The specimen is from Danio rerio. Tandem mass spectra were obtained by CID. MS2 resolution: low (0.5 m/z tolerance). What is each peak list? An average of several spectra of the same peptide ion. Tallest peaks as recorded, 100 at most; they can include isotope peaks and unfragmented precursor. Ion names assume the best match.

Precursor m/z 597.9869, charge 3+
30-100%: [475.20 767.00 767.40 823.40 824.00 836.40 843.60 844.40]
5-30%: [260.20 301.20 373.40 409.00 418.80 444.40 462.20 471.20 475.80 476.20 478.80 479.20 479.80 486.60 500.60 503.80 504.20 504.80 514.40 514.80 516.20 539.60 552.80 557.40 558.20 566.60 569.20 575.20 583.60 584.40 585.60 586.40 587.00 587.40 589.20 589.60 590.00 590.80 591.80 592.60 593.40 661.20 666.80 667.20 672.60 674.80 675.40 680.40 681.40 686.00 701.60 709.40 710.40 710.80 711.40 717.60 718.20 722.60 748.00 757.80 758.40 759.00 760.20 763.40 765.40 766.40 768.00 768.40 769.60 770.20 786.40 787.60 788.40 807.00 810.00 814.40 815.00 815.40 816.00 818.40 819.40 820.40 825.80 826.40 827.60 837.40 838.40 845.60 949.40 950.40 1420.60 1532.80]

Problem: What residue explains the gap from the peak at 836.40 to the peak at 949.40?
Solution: Here the gap is 113.00, a match for leucine or isoleucine (L/I) with its residue mass of 113.08.

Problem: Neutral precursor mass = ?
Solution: With 1.00728 as the proton mass, (m/z − 1.00728) × 3 = 1790.939 Da.

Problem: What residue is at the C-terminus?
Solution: Lysine (K)

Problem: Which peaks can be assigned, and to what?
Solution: 260.20 y2 +IK; 373.40 y3 +L; 444.40 y4 +A; 557.40 y5 +I; 672.60 y6 +D; 786.40 y7 +N; 843.60 y8 +G; 478.80 y9++ +L; 514.40 y10++ +A; 301.20 b2 +WN; 765.40 b6; 836.40 b7 +A; 418.80 b7++; 949.40 b8 +L; 475.20 b8++; 503.80 b9++ +G; 674.80 b12++ +NDI; 710.40 b13++ +A; 1532.80 b14 +L; 767.00 b14++; 823.40 b15++ +I; 818.40 b7-H2O; 819.40 b7-NH3; 701.60 b13-H2O++; 766.40 b6 iso1; 787.60 y7 iso1; 820.40 b7-NH3 iso1; 837.40 b7 iso1; 844.40 y8 iso1; 950.40 b8 iso1

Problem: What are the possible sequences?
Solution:
- WNSMFVALGNDIALIK, probability 99%